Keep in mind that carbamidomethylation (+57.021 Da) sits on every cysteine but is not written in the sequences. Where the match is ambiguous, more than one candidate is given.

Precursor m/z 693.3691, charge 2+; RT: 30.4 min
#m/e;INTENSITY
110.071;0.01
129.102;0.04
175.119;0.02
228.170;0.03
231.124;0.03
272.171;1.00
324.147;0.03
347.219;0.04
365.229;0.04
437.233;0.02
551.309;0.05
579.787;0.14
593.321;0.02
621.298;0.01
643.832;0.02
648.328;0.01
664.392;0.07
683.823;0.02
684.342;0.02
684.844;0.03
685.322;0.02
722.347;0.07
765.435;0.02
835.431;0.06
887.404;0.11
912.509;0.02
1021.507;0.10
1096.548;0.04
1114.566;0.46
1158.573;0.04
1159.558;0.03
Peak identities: 175.119 y1, 272.171 y2, 621.298 y5, 722.347 y6, 835.431 y7, 1021.507 y8, 1158.573 y9, 579.787 y9++, 643.832 y10++, 228.170 b2, 365.229 b3, 551.309 b4, 664.392 b5, 765.435 b6, 912.509 b7, 1114.566 b9, 347.219 b3-H2O, 1096.548 b9-H2O, 324.147 int HW, 110.071 imm H
Interpretation: VKHWITFSDPR, 99%
PTMs: none | Molecular formula: C65H96N18O16 | Calculated monoisotopic mass: 1384.7252 Da

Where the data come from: Conditions of this sample: run type: standard. Fragmentation used: HCD. Sample: chemically synthesised peptides.